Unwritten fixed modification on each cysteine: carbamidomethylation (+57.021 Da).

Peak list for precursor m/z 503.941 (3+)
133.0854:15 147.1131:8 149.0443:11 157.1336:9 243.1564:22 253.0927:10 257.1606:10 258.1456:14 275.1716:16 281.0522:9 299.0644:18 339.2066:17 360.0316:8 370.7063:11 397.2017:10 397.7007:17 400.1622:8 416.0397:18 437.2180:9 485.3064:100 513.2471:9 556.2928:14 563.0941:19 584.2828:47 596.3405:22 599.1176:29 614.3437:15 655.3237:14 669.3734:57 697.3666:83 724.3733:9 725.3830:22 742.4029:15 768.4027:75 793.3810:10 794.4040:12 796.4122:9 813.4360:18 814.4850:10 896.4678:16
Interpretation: ALDHFLAQEPIQK
Conf.: 99%
Elemental formula: C69H108N18O20
Calculated mass: 1508.7987 Da
Explained intensity: 70%
Bond coverage: 8 of 12
Labelled peaks: y1 at 147.11 | a2 at 157.13 | y4^2+ at 243.16 | internal-DH at 253.09 | y2-H2O at 257.16 | y2-NH3 at 258.15 | y2 at 275.17 | internal-DHF at 400.16 | b4 at 437.22 | y4 at 485.31 | b9^2+ at 513.25 | b5 at 584.28 | y5-H2O at 596.34 | y5 at 614.34 | a6 at 669.37 | b6 at 697.37 | y6-NH3 at 725.38 | y6 at 742.40 | b7 at 768.40 | y7-NH3 at 796.41 | y7 at 813.44 | b8 at 896.47

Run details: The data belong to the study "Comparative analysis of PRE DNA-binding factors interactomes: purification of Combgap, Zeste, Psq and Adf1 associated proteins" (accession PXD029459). The biological source of the sample is Drosophila melanogaster. Recorded for this sample: strain: S2 cells; material: nuclear extract; extract: immunoprecipitation eluate. Digestion: trypsin. Acquired on Orbitrap Fusion Lumos.